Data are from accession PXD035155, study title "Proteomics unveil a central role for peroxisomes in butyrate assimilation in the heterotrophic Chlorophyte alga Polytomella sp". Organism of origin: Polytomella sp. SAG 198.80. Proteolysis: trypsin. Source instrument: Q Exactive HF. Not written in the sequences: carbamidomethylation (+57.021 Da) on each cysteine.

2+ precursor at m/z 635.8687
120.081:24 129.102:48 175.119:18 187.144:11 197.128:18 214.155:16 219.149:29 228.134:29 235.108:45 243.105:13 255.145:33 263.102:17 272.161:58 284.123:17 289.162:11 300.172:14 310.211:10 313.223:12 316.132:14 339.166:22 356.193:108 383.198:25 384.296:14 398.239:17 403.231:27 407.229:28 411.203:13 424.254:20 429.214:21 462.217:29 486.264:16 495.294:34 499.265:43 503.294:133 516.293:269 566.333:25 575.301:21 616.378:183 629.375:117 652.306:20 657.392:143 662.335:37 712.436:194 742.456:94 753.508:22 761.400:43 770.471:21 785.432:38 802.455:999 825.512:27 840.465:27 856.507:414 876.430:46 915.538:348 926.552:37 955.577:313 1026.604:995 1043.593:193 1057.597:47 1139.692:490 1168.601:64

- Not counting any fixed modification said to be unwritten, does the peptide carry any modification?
  No modification to report.

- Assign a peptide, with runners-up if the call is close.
  1. LNQIWLTINR, probability 99%

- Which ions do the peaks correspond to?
  175.12 (y1), 228.13 (b2), 289.16 (y2), 339.17 (b3-NH3), 356.19 (b3), 486.26 (y4-NH3), 503.29 (y4), 616.38 (y5), 785.43 (y6-NH3), 802.46 (y6), 915.54 (y7), 1043.59 (y8)

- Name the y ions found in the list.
  y1, y2, y4, y5, y6, y7 and y8.